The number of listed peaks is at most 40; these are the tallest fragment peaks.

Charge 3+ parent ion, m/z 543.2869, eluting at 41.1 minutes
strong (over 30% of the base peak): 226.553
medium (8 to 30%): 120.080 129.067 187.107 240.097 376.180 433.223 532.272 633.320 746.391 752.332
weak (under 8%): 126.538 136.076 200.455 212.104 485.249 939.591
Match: QQFVHELITPNSSK
Certainty: 60%
Alternatives: none of these (confidence 40%)
Peak identities:
120.080 immonium F
240.097 b(2)-NH3
376.180 b(6)-H2O^2
485.249 b(4)-H2O
532.272 y(5)
633.320 y(6)
746.391 y(7)
752.332 b(6)-NH3

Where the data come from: Source species: Fervidobacterium gondwanense DSM 13020. Sample details: strain: DSM 13020; genome: CP126501. Protease: trypsin. Note that the instrument was Orbitrap Exploris 480.